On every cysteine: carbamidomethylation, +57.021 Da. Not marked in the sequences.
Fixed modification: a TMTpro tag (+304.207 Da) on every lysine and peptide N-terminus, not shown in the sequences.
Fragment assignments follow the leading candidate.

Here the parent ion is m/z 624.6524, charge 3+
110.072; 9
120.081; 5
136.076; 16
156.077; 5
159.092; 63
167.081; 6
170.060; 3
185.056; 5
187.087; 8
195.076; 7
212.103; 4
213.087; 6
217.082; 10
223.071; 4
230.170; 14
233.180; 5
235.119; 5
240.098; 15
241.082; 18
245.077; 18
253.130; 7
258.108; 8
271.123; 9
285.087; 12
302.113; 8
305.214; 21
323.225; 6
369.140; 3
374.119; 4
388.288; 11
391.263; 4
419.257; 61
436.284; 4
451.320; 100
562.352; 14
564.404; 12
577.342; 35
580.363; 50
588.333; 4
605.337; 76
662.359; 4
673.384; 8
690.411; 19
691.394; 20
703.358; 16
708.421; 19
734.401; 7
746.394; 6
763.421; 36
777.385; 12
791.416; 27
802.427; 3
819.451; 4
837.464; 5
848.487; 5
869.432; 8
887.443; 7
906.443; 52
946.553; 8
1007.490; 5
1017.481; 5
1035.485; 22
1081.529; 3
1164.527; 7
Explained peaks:
ion	m/z
y1+ +K	451.320
y2+ +E	580.363
y3+ +Q	708.421
y4+ +E	837.464
y6+ +DE	1081.529
b1+ +N	419.257
b2+ +W	605.337
b3+ +W	791.416
b4+ +D	906.443
b5+ +E	1035.485
b6+ +E	1164.527
y2-H2O+	562.352
y3-H2O+	690.411
y3-NH3+	691.394
y4-H2O+	819.451
b5-H2O+	1017.481
a1+	391.263
a2+	577.342
a3+	763.421
a5+	1007.490
int(DE-CO)	217.082
int(EQ-H2O)	240.098
int(DE)	245.077
int(EQ)	258.108
int(WD)	302.113
int(DEE)	374.119
W immonium	159.092
tag ion	305.214
Candidate sequences:
#1 NWWDEEQEK (confidence 0.99)
Modifications: only the fixed ones
Formula: C72[13C]14H124N16[15N]4O26
Theoretical neutral mass: 1870.9347 Da
Explained intensity: 72%
Backbone bonds with an ion: 8 of 8
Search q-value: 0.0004
Protein's organism: Python bivittatus
Order not fixed by the main ion series: none

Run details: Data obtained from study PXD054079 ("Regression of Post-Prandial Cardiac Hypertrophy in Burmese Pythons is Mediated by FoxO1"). Species: Python bivittatus. Conditions of this sample: material: heart ventricle tissue; mixed: pooled feeding timepoints (TMT multiplex). The enzyme used for digestion was trypsin. The mass spectrometer used for acquisition was Q Exactive HF-X. Multiply charged fragments may be listed at their singly charged m/z, since the data were charge-deconvoluted.